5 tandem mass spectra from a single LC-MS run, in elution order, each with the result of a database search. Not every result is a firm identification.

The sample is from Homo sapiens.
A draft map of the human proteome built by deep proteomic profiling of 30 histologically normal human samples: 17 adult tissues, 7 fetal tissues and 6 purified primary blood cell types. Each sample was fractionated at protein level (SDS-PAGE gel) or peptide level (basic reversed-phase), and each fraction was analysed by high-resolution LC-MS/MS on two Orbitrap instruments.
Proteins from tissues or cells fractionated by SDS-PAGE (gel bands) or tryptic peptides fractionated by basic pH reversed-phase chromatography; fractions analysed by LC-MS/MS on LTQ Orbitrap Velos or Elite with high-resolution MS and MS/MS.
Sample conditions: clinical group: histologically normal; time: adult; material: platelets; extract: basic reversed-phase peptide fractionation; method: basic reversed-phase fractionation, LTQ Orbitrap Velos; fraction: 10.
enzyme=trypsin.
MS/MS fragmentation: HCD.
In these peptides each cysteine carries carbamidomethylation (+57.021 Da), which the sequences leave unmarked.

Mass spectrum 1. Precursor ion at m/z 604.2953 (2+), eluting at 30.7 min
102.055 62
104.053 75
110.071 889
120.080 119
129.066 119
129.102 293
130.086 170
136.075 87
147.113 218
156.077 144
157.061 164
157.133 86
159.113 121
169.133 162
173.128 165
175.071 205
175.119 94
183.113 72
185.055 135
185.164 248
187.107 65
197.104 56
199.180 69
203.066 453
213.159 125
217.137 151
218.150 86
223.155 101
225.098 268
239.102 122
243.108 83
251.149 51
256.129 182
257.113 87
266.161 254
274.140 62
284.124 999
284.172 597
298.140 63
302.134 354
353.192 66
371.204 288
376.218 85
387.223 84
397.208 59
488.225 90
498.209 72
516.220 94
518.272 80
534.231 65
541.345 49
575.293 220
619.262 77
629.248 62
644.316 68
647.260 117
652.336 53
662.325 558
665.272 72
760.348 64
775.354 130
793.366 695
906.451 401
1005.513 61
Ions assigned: [(147.113, "y1"), (284.172, "y2"), (371.204, "y3"), (518.272, "y4"), (575.293, "y5"), (662.325, "y6"), (793.366, "y7"), (906.451, "y8"), (1005.513, "y9"), (203.066, "b2"), (302.134, "b3"), (129.102, "y1-H2O"), (130.086, "y1-NH3"), (266.161, "y2-H2O"), (353.192, "y3-H2O"), (644.316, "y6-H2O"), (775.354, "y7-H2O"), (185.055, "b2-H2O"), (284.124, "b3-H2O"), (397.208, "b4-H2O"), (175.071, "a2"), (274.140, "a3"), (159.113, "int(SV-CO)"), (185.164, "int(VL-CO)"), (187.107, "int(SV)"), (197.104, "int(SH-CO)"), (213.159, "int(VL)"), (225.098, "int(SH)"), (104.053, "imm. M"), (110.071, "imm. H"), (120.080, "imm. F")]
Peptide call: N(deam)SVLMSGFSHK
Match confidence: secure
Molecular formula: C52H82N14O17S
Species: Homo sapiens
Observed mass: 1206.576 Da

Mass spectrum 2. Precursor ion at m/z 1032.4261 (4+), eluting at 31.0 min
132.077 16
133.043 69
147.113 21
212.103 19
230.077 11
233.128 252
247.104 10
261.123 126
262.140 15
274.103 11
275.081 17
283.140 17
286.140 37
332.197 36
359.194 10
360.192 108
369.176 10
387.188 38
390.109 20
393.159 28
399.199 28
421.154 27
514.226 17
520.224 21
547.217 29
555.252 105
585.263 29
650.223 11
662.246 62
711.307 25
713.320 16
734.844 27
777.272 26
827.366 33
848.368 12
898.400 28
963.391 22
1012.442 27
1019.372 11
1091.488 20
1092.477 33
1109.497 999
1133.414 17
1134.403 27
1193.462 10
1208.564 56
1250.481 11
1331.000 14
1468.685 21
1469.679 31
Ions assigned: [(147.113, "y1"), (262.140, "y2"), (399.199, "y3"), (514.226, "y4"), (585.263, "y5"), (713.320, "y6"), (827.366, "y7"), (898.400, "y8"), (1012.442, "y9"), (1109.497, "y10"), (555.252, "y10(2+)"), (1208.564, "y11"), (1468.685, "y13"), (734.844, "y13(2+)"), (286.140, "b3"), (387.188, "b4"), (547.217, "b5"), (662.246, "b6"), (777.272, "b7"), (1019.372, "b9"), (1134.403, "b10"), (1091.488, "y10-H2O"), (1092.477, "y10-NH3"), (369.176, "b4-H2O"), (359.194, "a4"), (212.103, "int(PN)"), (230.077, "int(N(deam)N)"), (233.128, "int(PY-CO)"), (261.123, "int(PY)"), (274.103, "int(GDT)"), (275.081, "int(NC)"), (283.140, "int(PNA)"), (360.192, "int(PYV)"), (390.109, "int(DNC)"), (421.154, "int(CPY)"), (520.224, "int(CPYV)"), (133.043, "imm. C(cam)"), (1469.679, "y13+i")]
Peptide call: IGDTCDN(deam)NQDIDEDGHQNNLDNCPYVPNANQADHDK
Match confidence: favoured
Other contenders: IGDTCDNN(deam)QDIDEDGHQNNLDNCPYVPNANQADHDK, outside chance; IGDTCDNNQ(deam)DIDEDGHQNNLDNCPYVPNANQADHDK, outside chance
The peaks do not settle the modification site.
Species: Homo sapiens
Observed mass: 4125.675 Da

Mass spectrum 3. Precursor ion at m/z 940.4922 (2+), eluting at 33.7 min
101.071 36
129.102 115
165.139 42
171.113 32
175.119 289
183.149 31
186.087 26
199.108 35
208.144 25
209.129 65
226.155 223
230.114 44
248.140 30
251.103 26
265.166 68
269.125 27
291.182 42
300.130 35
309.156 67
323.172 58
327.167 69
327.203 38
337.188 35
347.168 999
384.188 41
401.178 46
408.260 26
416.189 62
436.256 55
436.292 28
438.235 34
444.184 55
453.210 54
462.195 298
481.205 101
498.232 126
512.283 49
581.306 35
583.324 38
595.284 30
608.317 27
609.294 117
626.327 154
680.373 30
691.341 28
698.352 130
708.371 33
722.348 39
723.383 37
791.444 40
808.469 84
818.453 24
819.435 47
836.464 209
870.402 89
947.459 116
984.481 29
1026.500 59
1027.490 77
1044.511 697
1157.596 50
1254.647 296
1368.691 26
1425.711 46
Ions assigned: [(175.119, "y1"), (347.168, "y3"), (462.195, "y4"), (722.348, "y6"), (947.459, "y8"), (1044.511, "y9"), (1157.596, "y10"), (1254.647, "y11"), (1368.691, "y12"), (1425.711, "y13"), (226.155, "b2"), (327.203, "b3"), (512.283, "b5"), (626.327, "b6"), (723.383, "b7"), (836.464, "b8"), (444.184, "y4-H2O"), (1026.500, "y9-H2O"), (1027.490, "y9-NH3"), (208.144, "b2-H2O"), (209.129, "b2-NH3"), (438.235, "b4-NH3"), (608.317, "b6-H2O"), (609.294, "b6-NH3"), (818.453, "b8-H2O"), (819.435, "b8-NH3"), (808.469, "a8"), (171.113, "int(PT-CO)"), (186.087, "int(QG)"), (199.108, "int(PT)"), (230.114, "int(TQ)"), (269.125, "int(GNP)"), (300.130, "int(QGN)"), (309.156, "int(PTQ-H2O)"), (323.172, "int(PPQ)"), (327.167, "int(PTQ)"), (384.188, "int(PTQG)"), (401.178, "int(TQGN)"), (436.256, "int(LPPQ)"), (498.232, "int(PTQGN)"), (583.324, "int(PPQIF)"), (595.284, "int(PTQGNP)"), (698.352, "int(PPQIFN(deam))"), (101.071, "imm. Q")]
Peptide call: KPTQGNPLPPQIFN(deam)GDR
Match confidence: secure
Molecular formula: C83H130N24O26
Species: Homo sapiens
Observed mass: 1878.970 Da

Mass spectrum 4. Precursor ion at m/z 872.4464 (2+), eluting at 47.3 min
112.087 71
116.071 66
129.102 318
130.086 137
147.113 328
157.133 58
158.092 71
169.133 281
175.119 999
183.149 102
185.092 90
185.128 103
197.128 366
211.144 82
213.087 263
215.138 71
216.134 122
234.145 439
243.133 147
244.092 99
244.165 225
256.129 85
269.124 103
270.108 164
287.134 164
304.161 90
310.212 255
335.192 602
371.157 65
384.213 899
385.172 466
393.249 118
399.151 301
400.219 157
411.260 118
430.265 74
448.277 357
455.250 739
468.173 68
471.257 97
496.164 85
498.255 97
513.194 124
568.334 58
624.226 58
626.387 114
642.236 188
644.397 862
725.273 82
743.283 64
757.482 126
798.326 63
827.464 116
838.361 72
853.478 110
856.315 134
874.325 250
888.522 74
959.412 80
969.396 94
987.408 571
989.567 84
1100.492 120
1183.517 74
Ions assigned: [(147.113, "y1"), (234.145, "y2"), (335.192, "y3"), (448.277, "y4"), (644.397, "y6"), (757.482, "y7"), (888.522, "y8"), (989.567, "y9"), (211.144, "b2"), (987.408, "b9"), (1100.492, "b10"), (129.102, "y1-H2O"), (130.086, "y1-NH3"), (216.134, "y2-H2O"), (430.265, "y4-H2O"), (626.387, "y6-H2O"), (838.361, "b8-H2O"), (969.396, "b9-H2O"), (183.149, "a2"), (959.412, "a9"), (270.108, "int(PN(deam)G)"), (310.212, "int(IPV)"), (399.151, "int(PN(deam)GE)"), (411.260, "int(PVLT)"), (513.194, "int(PN(deam)GEN)"), (642.236, "int(PN(deam)GENE)")]
Peptide call: IPN(deam)GENETMIPVLTSK
Match confidence: favoured
Other contenders: IPNGEN(deam)ETMIPVLTSK, outside chance
The peaks do not settle the modification site.
Species: Homo sapiens
Observed mass: 1742.878 Da

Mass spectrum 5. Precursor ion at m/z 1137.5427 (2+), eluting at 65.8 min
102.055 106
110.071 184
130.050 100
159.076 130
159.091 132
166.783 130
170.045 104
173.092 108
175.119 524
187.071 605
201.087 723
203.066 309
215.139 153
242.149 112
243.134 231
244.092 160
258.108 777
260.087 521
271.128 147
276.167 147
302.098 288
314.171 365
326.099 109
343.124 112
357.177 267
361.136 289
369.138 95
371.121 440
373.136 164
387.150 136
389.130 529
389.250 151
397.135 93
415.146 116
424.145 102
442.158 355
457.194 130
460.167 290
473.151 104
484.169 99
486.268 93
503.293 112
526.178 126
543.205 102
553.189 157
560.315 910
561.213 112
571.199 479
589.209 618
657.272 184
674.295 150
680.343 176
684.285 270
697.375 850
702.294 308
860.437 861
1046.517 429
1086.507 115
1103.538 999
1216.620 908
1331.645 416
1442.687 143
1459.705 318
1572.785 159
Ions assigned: [(175.119, "y1"), (276.167, "y2"), (389.250, "y3"), (503.293, "y4"), (560.315, "y5"), (697.375, "y6"), (860.437, "y7"), (1046.517, "y8"), (1103.538, "y9"), (1216.620, "y10"), (1331.645, "y11"), (1459.705, "y12"), (1572.785, "y13"), (203.066, "b2"), (260.087, "b3"), (389.130, "b4"), (460.167, "b5"), (589.209, "b6"), (702.294, "b7"), (486.268, "y4-NH3"), (680.343, "y6-NH3"), (1086.507, "y9-NH3"), (1442.687, "y12-NH3"), (371.121, "b4-H2O"), (442.158, "b5-H2O"), (571.199, "b6-H2O"), (684.285, "b7-H2O"), (361.136, "a4"), (561.213, "a6"), (674.295, "a7"), (159.076, "int(GE-CO)"), (173.092, "int(EA-CO)"), (187.071, "int(GE)"), (201.087, "int(EA)"), (215.139, "int(LT)"), (242.149, "int(LQ)"), (243.134, "int(EL)"), (244.092, "int(QD)"), (258.108, "int(GEA)"), (302.098, "int(DGE)"), (314.171, "int(AEL)"), (357.177, "int(LQD)"), (373.136, "int(DGEA)"), (387.150, "int(GEAE)"), (102.055, "imm. E"), (110.071, "imm. H"), (159.091, "imm. W")]
Peptide call: SDGEAELLQDLGWYHGNLTR
Match confidence: secure
Molecular formula: C99H148N28O34
Species: Homo sapiens
Observed mass: 2273.071 Da